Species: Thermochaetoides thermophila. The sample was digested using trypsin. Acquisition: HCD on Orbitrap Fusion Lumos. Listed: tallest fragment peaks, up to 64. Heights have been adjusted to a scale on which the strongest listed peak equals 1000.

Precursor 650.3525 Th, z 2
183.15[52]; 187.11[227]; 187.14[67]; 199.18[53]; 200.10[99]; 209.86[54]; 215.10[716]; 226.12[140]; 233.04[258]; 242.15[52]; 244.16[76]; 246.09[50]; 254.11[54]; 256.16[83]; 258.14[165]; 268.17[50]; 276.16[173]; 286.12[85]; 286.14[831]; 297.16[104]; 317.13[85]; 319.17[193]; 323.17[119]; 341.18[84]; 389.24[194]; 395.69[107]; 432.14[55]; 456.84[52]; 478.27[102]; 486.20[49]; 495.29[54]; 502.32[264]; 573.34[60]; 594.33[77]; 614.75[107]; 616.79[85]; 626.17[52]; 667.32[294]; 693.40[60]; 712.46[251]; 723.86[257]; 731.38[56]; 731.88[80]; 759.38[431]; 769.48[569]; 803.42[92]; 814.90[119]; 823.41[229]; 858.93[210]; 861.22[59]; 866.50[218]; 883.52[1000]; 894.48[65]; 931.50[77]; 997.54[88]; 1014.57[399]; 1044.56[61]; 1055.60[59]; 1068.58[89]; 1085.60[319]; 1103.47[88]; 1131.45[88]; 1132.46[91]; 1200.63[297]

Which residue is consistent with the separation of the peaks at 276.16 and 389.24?
The gap amounts to 113.08; the matching residue is leucine or isoleucine (L/I) at residue mass 113.08.

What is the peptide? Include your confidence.
VDAMNGPILLEK
Posterior probability: 99%

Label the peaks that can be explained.
187.11: a2 | 215.10: b2 | 246.09: internal MN | 258.14: a3 | 268.17: internal GPI | 276.16: y2 | 286.14: b3 | 317.13: internal AMN | 389.24: y3 | 502.32: y4 | 712.46: y6 | 769.48: y7 | 866.50: y8-NH3 | 883.52: y8 | 997.54: y9-NH3 | 1014.57: y9 | 1068.58: y10-NH3 | 1085.60: y10 | 1200.63: y11

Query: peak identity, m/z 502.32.
The peak at m/z 502.32 is assigned to y4, which represents the last 4 residues (LLEK), charge 1+.

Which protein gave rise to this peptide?
Exocyst complex component SEC15 (CTHT_0022530, G0S4E5, Chaetomium thermophilum), residues 720 to 731.

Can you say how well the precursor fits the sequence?
The m/z calculates to 650.3525, so the error is 0.0 ppm.